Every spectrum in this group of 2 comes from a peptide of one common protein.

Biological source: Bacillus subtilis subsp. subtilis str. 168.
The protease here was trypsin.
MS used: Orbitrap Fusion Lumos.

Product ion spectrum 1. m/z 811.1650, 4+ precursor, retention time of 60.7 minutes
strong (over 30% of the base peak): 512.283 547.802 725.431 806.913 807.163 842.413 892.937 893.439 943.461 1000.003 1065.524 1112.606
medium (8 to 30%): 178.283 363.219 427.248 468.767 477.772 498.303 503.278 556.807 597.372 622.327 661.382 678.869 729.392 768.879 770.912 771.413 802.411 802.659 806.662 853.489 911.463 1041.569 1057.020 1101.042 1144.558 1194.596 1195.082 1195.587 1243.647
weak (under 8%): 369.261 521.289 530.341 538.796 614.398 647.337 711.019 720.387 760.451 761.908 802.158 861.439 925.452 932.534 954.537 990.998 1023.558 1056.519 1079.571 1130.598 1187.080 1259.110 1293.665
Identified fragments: b6(2+) (363.219), b3 (369.261), b7(2+) (427.248), b8-18(2+) (468.767), b8(2+) (477.772), b4 (498.303), b9-18(2+) (512.283), b9(2+) (521.289), y4 (530.341), b10-18(2+) (547.802), b10(2+) (556.807), b5 (597.372), b11(2+) (622.327), y11(2+) (647.337), y5 (661.382), b12(2+) (678.869), b13-18(2+) (720.387), b6 (725.431), b13(2+) (729.392), y6 (760.451), y13(2+) (768.879), b14-18(2+) (770.912), b14-18(2+) iso1 (771.413), parent-18(4+) (806.662), parent-17(4+) (806.913), parent-17(4+) iso1 (807.163), y14(2+) (842.413), b7 (853.489), y15(2+) (892.937), y15(2+) iso1 (893.439), y16-64(2+) (911.463), y8 (932.534), y16(2+) (943.461), b8 (954.537), y17-18(2+) (990.998), y17(2+) (1000.003), b9-18 (1023.558), b9 (1041.569), y18-18(2+) (1056.519), y18-17(2+) (1057.020), y18(2+) (1065.524), y9 (1079.571), y19(2+) (1101.042), b10 (1112.606), y10-64 (1130.598), y20(2+) (1144.558), y10 (1194.596), y21(2+) (1195.082), y21(2+) iso1 (1195.587), b11 (1243.647), y22(2+) (1259.110), y11 (1293.665)
Suggested sequence: RLVEVQQTSAMLTTFNEVDM[Oxidation]TAVMNLRK
Confidence: 99%

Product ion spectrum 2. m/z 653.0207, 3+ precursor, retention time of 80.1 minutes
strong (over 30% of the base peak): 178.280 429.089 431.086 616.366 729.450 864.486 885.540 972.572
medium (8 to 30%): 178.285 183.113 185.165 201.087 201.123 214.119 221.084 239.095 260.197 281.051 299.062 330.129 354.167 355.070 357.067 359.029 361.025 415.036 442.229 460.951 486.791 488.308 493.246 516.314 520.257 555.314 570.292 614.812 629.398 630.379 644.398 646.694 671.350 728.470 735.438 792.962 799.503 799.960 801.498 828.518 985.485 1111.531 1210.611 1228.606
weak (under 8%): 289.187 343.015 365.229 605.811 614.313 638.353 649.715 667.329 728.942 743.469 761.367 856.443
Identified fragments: b2 (214.119), y2 (260.197), int. AEE (330.129), y6(2+) (365.229), b4 (442.229), y9(2+) (486.791), y4 (488.308), b5 (555.314), y5 (616.366), b6-18 (638.353), y6 (729.450), y7 (828.518), b8 (856.443), y8 (885.540), y9 (972.572), b9 (985.485), b11-18 (1111.531), b12 (1228.606)
Suggested sequence: VNVELTAEESGVLQEVLK
Confidence: 99%

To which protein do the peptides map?
Dihydrolipoyllysine-residue succinyltransferase component of 2-oxoglutarate dehydrogenase complex (odhB, P16263).

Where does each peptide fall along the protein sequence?
VNVELTAEESGVLQEVLK (43-60), RLVEVQQTSAMLTTFNEVDMTAVMNLRK (202-229).

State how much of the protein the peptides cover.
Of the 417 residues in the protein, the peptides cover 46, or 11%.